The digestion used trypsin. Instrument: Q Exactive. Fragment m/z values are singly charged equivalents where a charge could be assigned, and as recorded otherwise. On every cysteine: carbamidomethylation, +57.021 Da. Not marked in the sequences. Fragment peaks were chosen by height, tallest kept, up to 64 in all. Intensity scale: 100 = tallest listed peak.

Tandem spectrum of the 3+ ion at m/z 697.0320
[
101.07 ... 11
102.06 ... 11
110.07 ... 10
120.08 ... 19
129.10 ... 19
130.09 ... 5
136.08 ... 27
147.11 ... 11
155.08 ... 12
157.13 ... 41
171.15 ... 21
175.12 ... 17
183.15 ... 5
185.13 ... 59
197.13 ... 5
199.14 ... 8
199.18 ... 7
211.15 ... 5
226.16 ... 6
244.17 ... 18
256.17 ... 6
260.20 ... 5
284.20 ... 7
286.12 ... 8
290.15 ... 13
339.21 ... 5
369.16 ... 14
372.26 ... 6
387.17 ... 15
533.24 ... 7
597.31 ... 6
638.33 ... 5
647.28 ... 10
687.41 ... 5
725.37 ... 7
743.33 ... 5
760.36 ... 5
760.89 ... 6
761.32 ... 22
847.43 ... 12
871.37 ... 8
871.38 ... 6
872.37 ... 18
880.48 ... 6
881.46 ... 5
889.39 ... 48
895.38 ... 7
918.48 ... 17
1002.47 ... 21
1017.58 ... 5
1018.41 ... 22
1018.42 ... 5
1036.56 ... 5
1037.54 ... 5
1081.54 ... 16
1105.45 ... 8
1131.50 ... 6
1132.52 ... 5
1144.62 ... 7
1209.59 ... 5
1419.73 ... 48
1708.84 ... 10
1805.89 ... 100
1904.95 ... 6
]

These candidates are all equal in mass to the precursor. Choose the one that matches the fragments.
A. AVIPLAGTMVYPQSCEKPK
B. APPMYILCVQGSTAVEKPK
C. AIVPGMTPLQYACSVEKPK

Choice C, AIVPGMTPLQYACSVEKPK.

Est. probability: 99%
Assignments: immonium Q = 101.07; immonium E = 102.06; y1-H2O = 129.10; y1-NH3 = 130.09; immonium Y = 136.08; y1 = 147.11; int(PG) = 155.08; a2 = 157.13; int(PL-CO) = 183.15; b2 = 185.13; int(VP) = 197.13; int(PL) = 211.15; y2-H2O = 226.16; y2 = 244.17; b3 = 284.20; int(PGM) = 286.12; int(PLQ) = 339.21; y3 = 372.26; int(PGMT) = 387.17; int(PGMTPL) = 597.31; y6 = 687.41; y13++ = 760.89; y7 = 847.43; y8 = 918.48; y9 = 1081.54; y10 = 1209.59; y12 = 1419.73; y15 = 1708.84; y16 = 1805.89; y17 = 1904.95